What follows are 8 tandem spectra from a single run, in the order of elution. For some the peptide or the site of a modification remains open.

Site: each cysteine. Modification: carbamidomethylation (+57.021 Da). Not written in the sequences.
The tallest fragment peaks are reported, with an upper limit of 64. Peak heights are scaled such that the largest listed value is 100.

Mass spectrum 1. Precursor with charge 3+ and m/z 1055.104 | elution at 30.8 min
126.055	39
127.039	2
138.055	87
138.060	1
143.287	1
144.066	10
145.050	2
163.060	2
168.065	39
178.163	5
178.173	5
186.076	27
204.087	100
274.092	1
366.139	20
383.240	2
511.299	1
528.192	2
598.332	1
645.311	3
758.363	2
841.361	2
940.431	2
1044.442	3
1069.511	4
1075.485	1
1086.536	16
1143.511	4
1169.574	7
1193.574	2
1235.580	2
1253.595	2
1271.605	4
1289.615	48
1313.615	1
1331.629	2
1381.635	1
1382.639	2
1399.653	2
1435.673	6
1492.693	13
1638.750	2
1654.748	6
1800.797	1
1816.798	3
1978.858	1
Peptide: TLNCSGAHVK plus an N-glycan near 2077 Da; its composition is open, probability 90%
Peak labels:
138.055: HexNAc fragment
144.066: HexNAc fragment
168.065: HexNAc-2H2O
186.076: HexNAc-H2O
204.087: HexNAc
366.139: HexHexNAc
383.240: y3
511.299: y5
528.192: Hex2HexNAc
598.332: y6
645.311: Y1^2
758.363: y7
841.361: b8
940.431: b9
1086.536: Y0
1289.615: Y1
1435.673: Y1+Fuc
1492.693: Y2
1638.750: Y2+Fuc
1654.748: Y3
1816.798: Y4
1978.858: Y5

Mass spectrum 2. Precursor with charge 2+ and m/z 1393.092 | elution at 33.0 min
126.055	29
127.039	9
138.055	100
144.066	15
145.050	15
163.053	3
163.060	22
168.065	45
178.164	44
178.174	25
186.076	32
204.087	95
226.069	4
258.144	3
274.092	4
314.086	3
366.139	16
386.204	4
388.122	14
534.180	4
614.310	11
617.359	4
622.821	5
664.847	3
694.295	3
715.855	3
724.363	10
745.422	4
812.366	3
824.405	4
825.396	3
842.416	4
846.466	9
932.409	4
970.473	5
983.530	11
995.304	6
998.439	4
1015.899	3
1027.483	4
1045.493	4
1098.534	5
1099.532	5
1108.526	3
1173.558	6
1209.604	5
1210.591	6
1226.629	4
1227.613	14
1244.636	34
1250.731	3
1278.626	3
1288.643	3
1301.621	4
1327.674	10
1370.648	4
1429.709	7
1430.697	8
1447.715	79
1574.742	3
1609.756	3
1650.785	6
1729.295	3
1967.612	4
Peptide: FN(+1540.53)HTQTIQQK, probability 90%
Peak labels:
138.055: HexNAc fragment
144.066: HexNAc fragment
168.065: HexNAc-2H2O
186.076: HexNAc-H2O
204.087: HexNAc
258.144: y2-NH3
366.139: HexHexNAc
386.204: y3-NH3
617.359: y5
622.821: Y0^2
724.363: Y1^2
745.422: y6
824.405: b7-H2O
825.396: b7-NH3
842.416: b7
846.466: y7
970.473: b8
983.530: y8
1098.534: b9
1099.532: b9 iso1
1244.636: Y0
1447.715: Y1
1650.785: Y2

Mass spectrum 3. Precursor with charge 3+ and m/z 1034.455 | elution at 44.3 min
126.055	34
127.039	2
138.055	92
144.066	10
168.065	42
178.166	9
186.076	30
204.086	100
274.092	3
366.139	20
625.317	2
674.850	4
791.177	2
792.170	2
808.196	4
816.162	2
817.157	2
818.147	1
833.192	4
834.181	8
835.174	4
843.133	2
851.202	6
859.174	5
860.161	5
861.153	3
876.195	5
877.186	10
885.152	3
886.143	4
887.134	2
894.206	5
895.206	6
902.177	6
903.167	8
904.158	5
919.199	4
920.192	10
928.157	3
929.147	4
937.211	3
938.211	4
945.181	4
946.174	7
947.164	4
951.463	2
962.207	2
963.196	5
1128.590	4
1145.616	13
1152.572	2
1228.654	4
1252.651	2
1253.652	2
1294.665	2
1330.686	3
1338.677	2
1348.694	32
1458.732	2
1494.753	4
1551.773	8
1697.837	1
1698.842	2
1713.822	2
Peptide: no confident match

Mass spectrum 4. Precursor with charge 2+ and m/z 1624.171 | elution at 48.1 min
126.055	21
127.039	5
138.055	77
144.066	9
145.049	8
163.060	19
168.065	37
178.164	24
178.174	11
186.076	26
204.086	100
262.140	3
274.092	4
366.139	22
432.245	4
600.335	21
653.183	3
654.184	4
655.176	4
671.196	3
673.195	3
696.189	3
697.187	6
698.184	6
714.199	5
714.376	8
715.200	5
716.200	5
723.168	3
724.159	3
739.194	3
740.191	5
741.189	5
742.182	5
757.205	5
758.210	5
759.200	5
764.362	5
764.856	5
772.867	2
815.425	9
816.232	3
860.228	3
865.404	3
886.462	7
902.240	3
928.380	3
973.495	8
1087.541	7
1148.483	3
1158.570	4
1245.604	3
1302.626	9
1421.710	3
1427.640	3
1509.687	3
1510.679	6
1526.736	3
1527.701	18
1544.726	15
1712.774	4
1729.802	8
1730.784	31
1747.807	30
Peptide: QNGSANSATNPAGLDK with an N-glycan of about 1703 Da, composition not settled, probability 90%
Peak labels:
138.055: HexNAc fragment
144.066: HexNAc fragment
168.065: HexNAc-2H2O
186.076: HexNAc-H2O
204.086: HexNAc
262.140: y2
366.139: HexHexNAc
432.245: y4
600.335: y6
714.376: y7
772.867: Y0^2
815.425: y8
886.462: y9
928.380: b10-NH3
973.495: y10
1087.541: y11
1158.570: y12
1245.604: y13
1302.626: y14
1544.726: Y0
1747.807: Y1

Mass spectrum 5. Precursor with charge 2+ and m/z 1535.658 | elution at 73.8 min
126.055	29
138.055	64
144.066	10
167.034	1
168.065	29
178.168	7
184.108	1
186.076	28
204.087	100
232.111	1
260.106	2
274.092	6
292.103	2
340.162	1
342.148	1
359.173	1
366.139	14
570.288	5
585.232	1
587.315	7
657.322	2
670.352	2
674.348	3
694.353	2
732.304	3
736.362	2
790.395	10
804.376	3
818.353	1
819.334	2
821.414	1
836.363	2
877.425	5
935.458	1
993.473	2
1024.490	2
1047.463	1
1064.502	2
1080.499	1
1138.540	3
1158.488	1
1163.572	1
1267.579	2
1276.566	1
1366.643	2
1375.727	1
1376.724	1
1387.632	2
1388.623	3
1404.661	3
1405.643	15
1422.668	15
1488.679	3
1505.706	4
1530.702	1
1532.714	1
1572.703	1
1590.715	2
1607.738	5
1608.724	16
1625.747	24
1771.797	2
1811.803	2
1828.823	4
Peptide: QMVENFSPNQTK carrying about 1648 Da of N-glycan of unsettled composition, probability 90%
Peak labels:
138.055: HexNAc fragment
144.066: HexNAc fragment
168.065: HexNAc-2H2O
186.076: HexNAc-H2O
204.087: HexNAc
232.111: a2
260.106: b2
340.162: internal PNQ
342.148: b3-NH3
359.173: b3
366.139: HexHexNAc
570.288: y5-NH3
585.232: b5-NH3
587.315: y5
657.322: y6-NH3
674.348: y6
732.304: b6-NH3
818.353: b7-H2O
819.334: b7-NH3
821.414: y7
836.363: b7
935.458: y8
1047.463: b9
1064.502: y9
1158.488: b10-NH3
1163.572: y10
1276.566: b11
1422.668: Y0
1625.747: Y1
1771.797: Y1+Fuc
1828.823: Y2

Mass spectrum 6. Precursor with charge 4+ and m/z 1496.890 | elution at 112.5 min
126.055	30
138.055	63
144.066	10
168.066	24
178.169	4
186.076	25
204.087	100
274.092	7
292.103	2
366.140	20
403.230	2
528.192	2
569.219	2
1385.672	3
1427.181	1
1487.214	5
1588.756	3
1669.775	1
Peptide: unidentified

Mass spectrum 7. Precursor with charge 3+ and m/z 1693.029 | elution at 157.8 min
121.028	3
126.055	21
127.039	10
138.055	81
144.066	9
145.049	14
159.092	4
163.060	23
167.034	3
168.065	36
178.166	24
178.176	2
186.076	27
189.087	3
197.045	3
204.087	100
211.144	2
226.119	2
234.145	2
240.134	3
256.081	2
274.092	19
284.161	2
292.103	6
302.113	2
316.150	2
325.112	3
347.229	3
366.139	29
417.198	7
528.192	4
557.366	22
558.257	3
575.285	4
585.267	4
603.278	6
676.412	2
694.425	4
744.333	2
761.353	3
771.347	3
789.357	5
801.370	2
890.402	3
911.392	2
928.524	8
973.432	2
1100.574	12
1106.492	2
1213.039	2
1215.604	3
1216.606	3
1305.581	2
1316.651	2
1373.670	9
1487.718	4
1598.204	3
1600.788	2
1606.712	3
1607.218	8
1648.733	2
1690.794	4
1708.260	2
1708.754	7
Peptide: TSLDWWTTDTCNMINGTDGDSFHPLISK carrying about 1865 Da of N-glycan of unsettled composition, probability 90%
Peak labels:
138.055: HexNAc fragment
144.066: HexNAc fragment
159.092: W immonium
168.065: HexNAc-2H2O
186.076: HexNAc-H2O
189.087: b2
204.087: HexNAc
211.144: internal PL
234.145: y2
284.161: b3-H2O
302.113: internal DW
316.150: internal SLD
347.229: y3
366.139: HexHexNAc
417.198: b4
528.192: Hex2HexNAc
557.366: y5
575.285: a5
585.267: b5-H2O
603.278: b5
676.412: y6-H2O
694.425: y6
771.347: b6-H2O
789.357: b6
890.402: b7
928.524: y8
973.432: b8-H2O
1100.574: y10
1215.604: y11
1216.606: y11 iso1
1305.581: y23^2
1316.651: y12
1373.670: y13
1487.718: y14
1600.788: y15
1606.712: Y0^2
1607.218: Y0^2 iso1
1708.260: Y1^2
1708.754: Y1^2 iso1

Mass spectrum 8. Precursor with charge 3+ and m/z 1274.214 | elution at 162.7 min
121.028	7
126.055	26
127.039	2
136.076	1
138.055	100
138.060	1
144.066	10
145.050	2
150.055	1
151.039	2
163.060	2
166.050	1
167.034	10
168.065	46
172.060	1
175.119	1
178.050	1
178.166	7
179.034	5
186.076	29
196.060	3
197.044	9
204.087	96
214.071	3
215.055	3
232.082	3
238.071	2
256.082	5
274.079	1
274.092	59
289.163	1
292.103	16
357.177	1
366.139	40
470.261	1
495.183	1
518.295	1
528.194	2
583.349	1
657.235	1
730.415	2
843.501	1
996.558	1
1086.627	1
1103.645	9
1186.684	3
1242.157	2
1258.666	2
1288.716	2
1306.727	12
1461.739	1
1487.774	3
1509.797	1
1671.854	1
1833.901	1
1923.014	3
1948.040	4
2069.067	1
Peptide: ELNILFLNK with an N-glycan of about 2717 Da, composition not settled, probability 90%
Peak labels:
138.055: HexNAc fragment
144.066: HexNAc fragment
168.065: HexNAc-2H2O
186.076: HexNAc-H2O
204.087: HexNAc
274.092: NeuAc-H2O
292.103: NeuAc
357.177: b3
366.139: HexHexNAc
470.261: b4
528.194: Hex2HexNAc
583.349: b5
657.235: HexHexNAcNeuAc
730.415: b6
843.501: b7
1103.645: Y0
1306.727: Y1
1509.797: Y2
1671.854: Y3
1833.901: Y4

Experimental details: The sample: organism: Mus musculus; material: brain; treatment: untreated; extract: C18 desalting, MAX then HILIC glycopeptide enrichment. Protease for the digest: trypsin. Recorded with HCD fragmentation (instrument: Orbitrap Fusion Lumos).